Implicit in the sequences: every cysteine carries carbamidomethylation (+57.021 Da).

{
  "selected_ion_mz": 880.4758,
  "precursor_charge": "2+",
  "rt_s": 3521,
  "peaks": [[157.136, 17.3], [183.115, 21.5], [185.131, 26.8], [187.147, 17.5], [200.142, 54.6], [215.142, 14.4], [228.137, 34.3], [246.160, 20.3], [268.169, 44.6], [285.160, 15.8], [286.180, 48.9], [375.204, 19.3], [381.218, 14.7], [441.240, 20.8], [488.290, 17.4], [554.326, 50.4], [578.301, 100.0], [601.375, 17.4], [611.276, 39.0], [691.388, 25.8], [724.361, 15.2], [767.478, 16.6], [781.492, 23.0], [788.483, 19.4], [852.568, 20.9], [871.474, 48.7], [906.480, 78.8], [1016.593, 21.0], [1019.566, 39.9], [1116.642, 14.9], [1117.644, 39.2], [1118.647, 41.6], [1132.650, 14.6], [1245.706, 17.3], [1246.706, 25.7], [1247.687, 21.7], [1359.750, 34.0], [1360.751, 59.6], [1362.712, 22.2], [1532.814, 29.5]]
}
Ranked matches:
1. QVGLDDLISQLPNGYK	high, 99%
Monoisotopic mass: 1758.9152 Da
Error: +12.4 ppm
Matched intensity: 45%
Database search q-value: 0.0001
Fragment annotation: 200.142 a2+; 228.137 b2+; 285.160 b3+; 381.218 b4-NH3+; 578.301 y5+; 611.276 b6-NH3+; 691.388 y6+; 724.361 b7-NH3+; 871.474 prec-H2O++; 906.480 y8+; 1019.566 y9+; 1132.650 y10+; 1247.687 y11+; 1362.712 y12+; 1532.814 y14+
Probably mixed in: ALTINQTDLSVIIEAR/2 at m/z 879.01, with 185.131 b2+; 246.160 y2+; 286.180 b3+; 375.204 y3+; 488.290 y4+; 601.375 y5+; 1116.642 y10+

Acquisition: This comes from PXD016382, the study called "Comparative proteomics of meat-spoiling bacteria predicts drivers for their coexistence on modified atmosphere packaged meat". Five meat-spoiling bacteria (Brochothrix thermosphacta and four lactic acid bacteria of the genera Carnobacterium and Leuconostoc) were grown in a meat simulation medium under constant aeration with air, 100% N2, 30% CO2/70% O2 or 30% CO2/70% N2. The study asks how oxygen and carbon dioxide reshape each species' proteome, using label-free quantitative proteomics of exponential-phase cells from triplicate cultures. Conditions of this sample: material: bacterial cells; medium: meat simulation medium; time: exponential growth phase. The protein sample was treated with trypsin for digestion. MS/MS on Q Exactive HF-X, fragmentation by HCD.